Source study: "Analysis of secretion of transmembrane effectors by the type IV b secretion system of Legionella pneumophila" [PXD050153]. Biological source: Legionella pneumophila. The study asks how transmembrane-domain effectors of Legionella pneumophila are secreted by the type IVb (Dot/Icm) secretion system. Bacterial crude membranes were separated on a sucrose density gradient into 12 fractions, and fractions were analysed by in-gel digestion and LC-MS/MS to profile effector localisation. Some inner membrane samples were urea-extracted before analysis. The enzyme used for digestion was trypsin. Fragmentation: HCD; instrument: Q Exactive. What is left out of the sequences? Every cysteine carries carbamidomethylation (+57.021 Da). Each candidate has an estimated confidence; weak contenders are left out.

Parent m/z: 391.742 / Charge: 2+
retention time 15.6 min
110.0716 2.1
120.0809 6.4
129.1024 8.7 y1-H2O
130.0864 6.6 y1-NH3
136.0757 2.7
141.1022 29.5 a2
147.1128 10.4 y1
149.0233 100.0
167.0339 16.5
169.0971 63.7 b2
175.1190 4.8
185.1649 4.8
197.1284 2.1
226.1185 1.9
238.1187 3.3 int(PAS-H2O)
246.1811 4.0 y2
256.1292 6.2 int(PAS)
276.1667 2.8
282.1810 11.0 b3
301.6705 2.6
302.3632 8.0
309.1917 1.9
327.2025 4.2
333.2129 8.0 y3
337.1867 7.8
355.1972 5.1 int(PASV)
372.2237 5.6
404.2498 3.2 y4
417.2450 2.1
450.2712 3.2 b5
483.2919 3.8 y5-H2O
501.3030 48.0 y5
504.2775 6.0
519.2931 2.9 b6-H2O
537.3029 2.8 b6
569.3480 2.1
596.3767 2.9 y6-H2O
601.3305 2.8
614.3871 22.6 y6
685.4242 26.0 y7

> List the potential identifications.
PALPASVK
Match confidence: almost certain
Lower-ranked matches: none

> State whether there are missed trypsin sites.
No site was missed.

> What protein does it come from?
Cytochrome b (O6C86_15920, A0AAQ2I444), residues 73 to 80 (other genes whose proteins hold it: 3).

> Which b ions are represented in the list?
b2, b3, b5 and b6.